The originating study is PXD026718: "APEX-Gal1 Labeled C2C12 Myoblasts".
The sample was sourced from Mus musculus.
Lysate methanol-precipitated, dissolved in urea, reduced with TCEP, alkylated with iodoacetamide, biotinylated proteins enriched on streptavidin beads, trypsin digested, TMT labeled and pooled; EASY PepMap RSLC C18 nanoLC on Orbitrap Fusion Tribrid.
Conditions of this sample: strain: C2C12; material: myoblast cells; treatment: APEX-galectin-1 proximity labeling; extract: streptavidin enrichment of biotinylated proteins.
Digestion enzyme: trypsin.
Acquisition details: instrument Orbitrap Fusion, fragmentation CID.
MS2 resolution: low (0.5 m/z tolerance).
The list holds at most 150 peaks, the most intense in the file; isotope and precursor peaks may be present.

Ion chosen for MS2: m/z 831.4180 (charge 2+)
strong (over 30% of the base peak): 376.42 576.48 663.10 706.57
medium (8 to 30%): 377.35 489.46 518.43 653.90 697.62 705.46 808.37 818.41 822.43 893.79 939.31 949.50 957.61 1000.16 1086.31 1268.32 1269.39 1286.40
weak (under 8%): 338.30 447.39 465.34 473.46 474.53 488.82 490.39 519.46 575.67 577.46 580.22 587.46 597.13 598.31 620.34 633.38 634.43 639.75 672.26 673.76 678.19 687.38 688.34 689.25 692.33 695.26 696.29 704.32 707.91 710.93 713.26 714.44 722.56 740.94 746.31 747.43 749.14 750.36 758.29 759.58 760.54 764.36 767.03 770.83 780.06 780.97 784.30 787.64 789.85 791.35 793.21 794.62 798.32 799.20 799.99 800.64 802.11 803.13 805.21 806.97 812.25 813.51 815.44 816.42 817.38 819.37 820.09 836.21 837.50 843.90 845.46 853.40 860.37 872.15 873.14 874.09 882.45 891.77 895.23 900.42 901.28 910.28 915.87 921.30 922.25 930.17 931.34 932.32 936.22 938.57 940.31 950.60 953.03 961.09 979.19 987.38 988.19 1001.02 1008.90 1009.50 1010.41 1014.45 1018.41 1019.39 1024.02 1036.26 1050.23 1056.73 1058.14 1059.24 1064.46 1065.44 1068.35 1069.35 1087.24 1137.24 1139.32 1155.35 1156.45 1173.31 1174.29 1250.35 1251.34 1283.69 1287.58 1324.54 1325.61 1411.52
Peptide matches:
#1 SYSPYDMLESIK[TMT6plex] (confidence 99%)
Mods: a TMT 6/10/11-plex tag on K12
Error: -0.4 ppm
Matched intensity: 57%
Bonds covered: 8 of 11
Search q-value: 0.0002
Organism: Mus musculus
Precursor neutral mass: 1660.821 Da
Order not shown by the fragments: S1-Y2, P4-D6
Annotated peaks: 376.42 (y1), 489.46 (y2), 576.48 (y3), 705.46 (y4), 818.41 (y5), 949.50 (y6), 663.10 (y9(2+)), 706.57 (y10(2+)), 713.26 (b6), 957.61 (b8), 1086.31 (b9), 1173.31 (b10), 1286.40 (b11), 653.90 (y9-H2O(2+)), 697.62 (y10-H2O(2+)), 695.26 (b6-H2O), 939.31 (b8-H2O), 1068.35 (b9-H2O), 1155.35 (b10-H2O), 822.43 (parent-H2O(2+)), 377.35 (y1 isotope), 490.39 (y2 isotope), 577.46 (y3 isotope), 696.29 (b6-H2O isotope), 819.37 (y5 isotope), 940.31 (b8-H2O isotope), 950.60 (y6 isotope), 1069.35 (b9-H2O isotope), 1087.24 (b9 isotope), 1156.45 (b10-H2O isotope), 1174.29 (b10 isotope), 1287.58 (b11 isotope)